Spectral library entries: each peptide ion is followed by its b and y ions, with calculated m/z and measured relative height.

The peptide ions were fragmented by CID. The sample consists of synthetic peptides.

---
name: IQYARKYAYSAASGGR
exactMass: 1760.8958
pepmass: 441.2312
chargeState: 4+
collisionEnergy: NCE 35
mz_values: [145.08, 175.12, 188.60, 224.12, 232.14, 242.15, 254.15, 259.64, 289.16, 303.15, 316.68, 332.19, 376.19, 377.52, 380.73, 384.69, 386.54, 405.21, 415.55, 420.20, 429.56, 439.23, 447.23, 462.26, 462.91, 476.25, 491.92, 501.74, 507.59, 510.93, 518.27, 529.94, 550.28, 579.31, 605.30, 622.82, 632.35, 658.34, 679.35, 693.86, 737.38, 760.45, 923.51]
intensity_values: [8, 14, 120, 120, 53, 97, 8, 15, 269, 9, 10, 3, 489, 114, 23, 14, 102, 19, 95, 10, 216, 1, 142, 18, 1000, 22, 326, 786, 39, 28, 15, 14, 54, 49, 12, 187, 4, 748, 5, 373, 16, 5, 1]
label: ["y3++", "y1", "y4++", "y5++", "y2", "b2", "b6+++", "y6++", "y3", "y7++", "b5++", "b8+++", "y4", "y11+++", "b6++", "y8++", "b9+++", "b3", "b10+++", "y9++", "y12+++", "b11+++", "y5", "b7++", "b12+++", "b4", "b13+++", "y10++", "y14+++", "b14+++", "y6", "b15+++", "y15+++", "b9++", "y7", "b10++", "b5", "b11++", "y13++", "b12++", "b13++", "b6", "b7"]

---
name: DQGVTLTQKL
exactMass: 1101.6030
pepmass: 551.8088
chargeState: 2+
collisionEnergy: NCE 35
mz_values: [244.09, 260.20, 301.11, 352.22, 388.26, 400.18, 430.27, 486.26, 489.30, 494.30, 501.23, 602.39, 614.31, 703.43, 715.36, 802.50, 843.42, 859.52, 971.52, 987.58]
intensity_values: [297, 123, 216, 3, 75, 340, 21, 245, 314, 147, 97, 156, 228, 1000, 86, 93, 225, 808, 93, 1]
label: ["b2", "y2", "b3", "y6++", "y3", "b4", "y8++", "b9++", "y4", "y9++", "b5", "y5", "b6", "y6", "b7", "y7", "b8", "y8", "b9", "y9"]

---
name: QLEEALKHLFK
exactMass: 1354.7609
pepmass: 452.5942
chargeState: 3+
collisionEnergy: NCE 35
mz_values: [147.11, 204.14, 242.15, 272.67, 294.18, 336.71, 371.19, 393.26, 407.27, 428.77, 475.26, 493.30, 500.24, 531.80, 544.32, 557.82, 571.27, 605.33, 614.36, 684.36, 785.50, 812.45]
intensity_values: [85, 4, 62, 237, 90, 120, 33, 79, 170, 609, 25, 653, 35, 38, 110, 1000, 114, 485, 285, 13, 5, 9]
label: ["y1", "y3++", "b2", "y4++", "y2", "y5++", "b3", "y6++", "y3", "y7++", "b8++", "y8++", "b4", "b9++", "y4", "y9++", "b5", "b10++", "y10++", "b6", "y6", "b7"]

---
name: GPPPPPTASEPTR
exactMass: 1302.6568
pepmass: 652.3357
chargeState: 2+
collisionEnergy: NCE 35
mz_values: [252.13, 276.17, 349.19, 373.22, 381.19, 429.72, 446.24, 478.25, 502.26, 526.77, 543.29, 575.30, 589.29, 623.82, 644.34, 660.33, 715.38, 761.38, 802.41, 858.43, 931.45, 955.48, 1028.50, 1052.54, 1129.55, 1149.59]
intensity_values: [37, 2, 28, 19, 1, 1, 3, 71, 4, 24, 2, 1000, 6, 17, 4, 2, 5, 3, 4, 10, 11, 72, 1, 238, 3, 179]
label: ["b3", "y2", "b4", "y3", "y7++", "y8++", "b5", "y9++", "y4", "y10++", "b6", "y11++", "y5", "y12++", "b7", "y6", "b8", "y7", "b9", "y8", "b10", "y9", "b11", "y10", "b12", "y11"]

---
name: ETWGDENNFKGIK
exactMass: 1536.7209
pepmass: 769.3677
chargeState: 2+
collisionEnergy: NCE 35
mz_values: [231.10, 260.20, 317.22, 353.72, 417.18, 445.31, 474.20, 532.77, 561.28, 589.23, 592.38, 639.77, 654.32, 696.31, 704.85, 706.42, 718.27, 820.47, 832.31, 949.51, 1064.54, 1093.42, 1121.56, 1221.52, 1278.54, 1307.64, 1391.62, 1408.69]
intensity_values: [6, 21, 275, 16, 24, 110, 25, 84, 200, 114, 148, 85, 1000, 96, 180, 217, 93, 244, 23, 465, 184, 77, 508, 43, 72, 74, 193, 16]
label: ["b2", "y2", "y3", "y6++", "b3", "y4", "b4", "y9++", "y10++", "b5", "y5", "b11++", "y11++", "b12++", "y12++", "y6", "b6", "y7", "b7", "y8", "y9", "b9", "y10", "b10", "b11", "y11", "b12", "y12"]

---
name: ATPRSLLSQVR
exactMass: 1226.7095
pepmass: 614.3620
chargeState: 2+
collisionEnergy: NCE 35
mz_values: [173.09, 175.12, 257.14, 270.14, 274.19, 301.68, 358.23, 370.23, 402.25, 413.74, 426.25, 477.77, 479.79, 489.28, 513.28, 527.31, 528.32, 578.84, 602.36, 626.36, 715.45, 739.45, 802.48, 826.48, 954.54, 958.58, 1053.61, 1055.63]
intensity_values: [5, 102, 121, 23, 89, 9, 8, 14, 95, 43, 173, 42, 22, 398, 90, 67, 848, 132, 345, 85, 305, 354, 1000, 141, 360, 16, 590, 33]
label: ["b2", "y1", "b5++", "b3", "y2", "y5++", "y6++", "b7++", "y3", "b8++", "b4", "b9++", "y8++", "y4", "b5", "b10++", "y9++", "y10++", "y5", "b6", "y6", "b7", "y7", "b8", "b9", "y8", "b10", "y9"]

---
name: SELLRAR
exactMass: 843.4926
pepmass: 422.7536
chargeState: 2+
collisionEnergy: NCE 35
mz_values: [175.12, 217.08, 246.16, 258.17, 300.18, 314.72, 330.17, 379.24, 402.26, 443.25, 515.34, 599.35, 628.43, 670.39, 757.47]
intensity_values: [149, 284, 105, 38, 19, 1000, 95, 46, 87, 14, 63, 112, 51, 107, 2]
label: ["y1", "b2", "y2", "y4++", "b5++", "y5++", "b3", "y6++", "y3", "b4", "y4", "b5", "y5", "b6", "y6"]

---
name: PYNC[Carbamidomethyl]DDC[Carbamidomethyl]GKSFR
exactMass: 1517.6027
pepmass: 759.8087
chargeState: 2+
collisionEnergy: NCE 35
mz_values: [261.12, 322.19, 375.17, 377.69, 409.22, 435.20, 492.71, 535.20, 537.31, 572.73, 594.34, 599.22, 629.75, 650.22, 711.28, 754.37, 765.25, 869.39, 925.28, 982.30, 984.42, 1110.40, 1144.45, 1197.43, 1258.49, 1344.50, 1421.56]
intensity_values: [97, 79, 115, 9, 484, 34, 11, 78, 53, 64, 228, 32, 1000, 327, 482, 642, 57, 525, 27, 11, 308, 234, 246, 26, 318, 98, 42]
label: ["b2", "y2", "b3", "y6++", "y3", "y7++", "y8++", "b4", "y4", "y9++", "y5", "b10++", "y10++", "b5", "y11++", "y6", "b6", "y7", "b7", "b8", "y8", "b9", "y9", "b10", "y10", "b11", "y11"]

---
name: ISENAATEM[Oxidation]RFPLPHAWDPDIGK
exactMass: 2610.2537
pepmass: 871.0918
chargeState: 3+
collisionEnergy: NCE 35
mz_values: [317.22, 330.17, 432.25, 444.21, 451.22, 515.25, 529.30, 560.26, 568.28, 586.28, 633.79, 644.33, 673.35, 682.32, 687.33, 738.86, 787.39, 816.37, 824.93, 830.40, 855.92, 891.44, 898.45, 901.44, 963.41, 984.48, 1013.50, 1038.50, 1041.99, 1049.01, 1084.53, 1090.52, 1119.51, 1135.55, 1141.55, 1148.03, 1204.57, 1206.08, 1233.08, 1248.64, 1249.59, 1266.58, 1345.69, 1363.63, 1476.72, 1492.76, 1573.77, 1648.86, 1781.86, 1924.94]
intensity_values: [89, 30, 38, 8, 13, 36, 416, 23, 107, 18, 34, 39, 165, 107, 42, 84, 49, 91, 80, 102, 119, 63, 58, 54, 47, 48, 53, 59, 1000, 108, 54, 16, 47, 169, 52, 368, 103, 141, 32, 55, 64, 160, 37, 5, 111, 2, 6, 1, 3, 3]
label: ["y3", "b3", "y4", "b4", "y8++", "b5", "y5", "b10++", "y10++", "b6", "b11++", "y6", "y12++", "b12++", "b7", "b13++", "b14++", "b8", "y14++", "y7", "b15++", "b16++", "y15++", "y8", "b9", "b17++", "y17++", "y9", "b18++", "y18++", "y19++", "b19++", "b10", "y10", "y20++", "b20++", "b21++", "y21++", "b22++", "y11", "y22++", "b11", "y12", "b12", "b13", "y13", "b14", "y14", "b16", "y16"]

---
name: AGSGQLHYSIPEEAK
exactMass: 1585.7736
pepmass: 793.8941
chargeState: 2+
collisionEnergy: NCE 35
mz_values: [273.12, 326.16, 347.19, 387.21, 401.18, 407.70, 451.21, 476.24, 507.75, 514.26, 537.27, 556.28, 573.29, 593.81, 620.80, 651.32, 657.84, 685.32, 686.35, 686.37, 720.84, 729.86, 758.38, 773.40, 814.38, 901.42, 936.47, 1014.50, 1073.53, 1111.55, 1186.61, 1240.60, 1314.67, 1369.64, 1371.69, 1440.68, 1458.72]
intensity_values: [9, 1, 46, 4, 17, 2, 15, 17, 1, 35, 41, 16, 1000, 7, 11, 228, 16, 18, 175, 175, 33, 82, 49, 290, 228, 123, 396, 688, 466, 16, 133, 83, 4, 210, 5, 89, 17]
label: ["b4", "b7++", "y3", "y7++", "b5", "b8++", "b9++", "y4", "b10++", "b6", "y9++", "b11++", "y5", "y10++", "b12++", "b7", "y11++", "b13++", "y12++", "y6", "b14++", "y13++", "y14++", "y7", "b8", "b9", "y8", "b10", "y9", "b11", "y10", "b12", "y11", "b13", "y12", "b14", "y13"]